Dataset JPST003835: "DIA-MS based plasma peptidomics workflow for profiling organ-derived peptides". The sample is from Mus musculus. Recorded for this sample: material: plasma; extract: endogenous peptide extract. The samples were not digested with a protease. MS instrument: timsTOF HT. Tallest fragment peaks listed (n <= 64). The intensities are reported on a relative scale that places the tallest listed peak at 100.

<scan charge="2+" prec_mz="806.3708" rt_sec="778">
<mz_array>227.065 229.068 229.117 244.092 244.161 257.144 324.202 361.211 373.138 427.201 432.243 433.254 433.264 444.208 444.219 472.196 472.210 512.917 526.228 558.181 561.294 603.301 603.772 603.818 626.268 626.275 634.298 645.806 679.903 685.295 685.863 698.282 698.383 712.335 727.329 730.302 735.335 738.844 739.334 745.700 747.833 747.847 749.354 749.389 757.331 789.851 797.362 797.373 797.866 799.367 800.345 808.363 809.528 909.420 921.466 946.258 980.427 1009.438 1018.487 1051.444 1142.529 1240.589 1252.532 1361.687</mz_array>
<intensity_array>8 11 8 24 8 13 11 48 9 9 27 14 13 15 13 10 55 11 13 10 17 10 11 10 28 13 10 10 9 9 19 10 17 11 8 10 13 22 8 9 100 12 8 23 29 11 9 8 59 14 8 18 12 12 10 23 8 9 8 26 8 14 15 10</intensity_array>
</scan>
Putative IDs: {"DQEVCKNYAEAKDV": "very strong"}
Modified residues: none
Monoisotopic mass: 1610.7246 Da
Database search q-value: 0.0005
From protein: Albumin (Alb, P07724)
Observed mass: 1610.727 Da
Assignments: 747.833 b(13)(2+), 797.866 precursor-NH3(2+), 472.210 b(4), 361.211 y(3), 626.268 b(11)(2+), 432.243 y(4), 1051.444 b(9), 244.092 b(2), 561.294 y(5), 444.208 a(4), 526.228 b(9)(2+), 909.420 y(8), 558.181 b(5)-NH3, 797.362 precursor-H2O(2+), 373.138 b(3), 685.295 b(6)-H2O, 227.065 b(2)-NH3, 229.117 int. EV, 980.427 b(8)